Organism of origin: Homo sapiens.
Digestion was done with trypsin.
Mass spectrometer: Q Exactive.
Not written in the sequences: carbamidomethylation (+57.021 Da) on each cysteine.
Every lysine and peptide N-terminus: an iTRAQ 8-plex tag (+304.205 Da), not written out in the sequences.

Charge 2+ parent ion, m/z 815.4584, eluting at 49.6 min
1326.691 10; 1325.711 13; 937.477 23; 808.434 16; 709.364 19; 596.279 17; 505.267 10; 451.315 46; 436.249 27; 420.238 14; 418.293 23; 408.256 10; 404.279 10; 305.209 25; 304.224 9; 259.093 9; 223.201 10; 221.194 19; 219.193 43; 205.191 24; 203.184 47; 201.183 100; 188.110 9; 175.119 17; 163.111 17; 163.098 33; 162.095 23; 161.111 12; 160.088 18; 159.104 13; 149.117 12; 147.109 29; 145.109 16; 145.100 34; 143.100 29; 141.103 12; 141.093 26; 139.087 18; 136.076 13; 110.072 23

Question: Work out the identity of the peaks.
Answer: {"451.315": "y1", "436.249": "b1", "596.279": "b2", "709.364": "b3", "808.434": "b4", "937.477": "b5", "408.256": "a1", "305.209": "whole tag"}

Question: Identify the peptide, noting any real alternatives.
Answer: MCLVEIEK
Estimated confidence: 0.99
Could also be: nothing close

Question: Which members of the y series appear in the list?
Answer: y1.

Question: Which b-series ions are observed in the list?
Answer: b1, b2, b3, b4 and b5.